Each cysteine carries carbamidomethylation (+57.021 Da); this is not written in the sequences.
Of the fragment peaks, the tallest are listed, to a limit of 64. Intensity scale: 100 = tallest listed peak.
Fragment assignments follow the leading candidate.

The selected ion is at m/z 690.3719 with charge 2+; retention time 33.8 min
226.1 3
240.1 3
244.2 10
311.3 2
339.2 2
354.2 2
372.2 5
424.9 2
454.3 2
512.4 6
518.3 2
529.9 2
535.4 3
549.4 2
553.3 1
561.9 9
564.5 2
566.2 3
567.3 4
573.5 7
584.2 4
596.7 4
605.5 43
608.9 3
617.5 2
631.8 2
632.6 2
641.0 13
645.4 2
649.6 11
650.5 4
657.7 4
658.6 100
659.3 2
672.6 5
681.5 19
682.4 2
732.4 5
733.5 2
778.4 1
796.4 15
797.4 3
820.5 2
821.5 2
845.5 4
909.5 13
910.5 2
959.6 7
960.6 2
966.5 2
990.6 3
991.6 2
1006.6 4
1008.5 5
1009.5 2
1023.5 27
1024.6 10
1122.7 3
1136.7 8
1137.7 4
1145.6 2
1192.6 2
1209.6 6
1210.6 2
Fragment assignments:
| m/z | ion |
|---|---|
| 244.2 | y2 +PK |
| 372.2 | y3 +K |
| 535.4 | y4 +Y |
| 649.6 | y5 +N |
| 796.4 | y6 +M(ox) |
| 909.5 | y7 +I |
| 1023.5 | y8 +N |
| 512.4 | y8²⁺ |
| 1122.7 | y9 +V |
| 561.9 | y9²⁺ |
| 1209.6 | y10 +S |
| 605.5 | y10²⁺ |
| 641.0 | y11²⁺ +A |
| 584.2 | b6 |
| 845.5 | b8 +M(ox)N |
| 1008.5 | b9 +Y |
| 1136.7 | b10 +K |
| 226.1 | y2-H2O |
| 1006.6 | y8-NH3 |
| 240.1 | b3-H2O |
| 339.2 | b4-H2O |
| 567.3 | b6-NH3 |
| 990.6 | b9-H2O |
| 681.5 | parent-H2O²⁺ |
| 650.5 | y5+i |
| 797.4 | y6+i |
| 910.5 | y7+i |
| 1009.5 | b9+i |
| 1024.6 | y8+i |
| 1137.7 | b10+i |
| 1210.6 | y10+i |
Best hit: VASVNIM(ox)NYKPK (confidence 99%)
Modifications: oxidation on M7; Chemical formula: C61H102N16O18S; Error: +1.0 ppm; Share of listed intensity explained: 58%; Cleavages seen: 10 of 11; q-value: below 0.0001; Residues whose order the peaks leave open: P11-K12

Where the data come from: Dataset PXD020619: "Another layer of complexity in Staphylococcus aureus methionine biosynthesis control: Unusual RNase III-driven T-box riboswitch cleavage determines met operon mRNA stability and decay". The sample was prepared from Staphylococcus aureus subsp. aureus str. Newman. Sample conditions: strain: Newman; material: cells; medium: chemically defined medium without methionine; treatment: methionine addition after methionine deprivation; dose: 10 mM methionine; time: 60 min after methionine addition; method: Orbitrap Elite, label-free. Proteolysis was carried out with trypsin. How were the ions fragmented? By CID. Fragment tolerance: 0.5 m/z.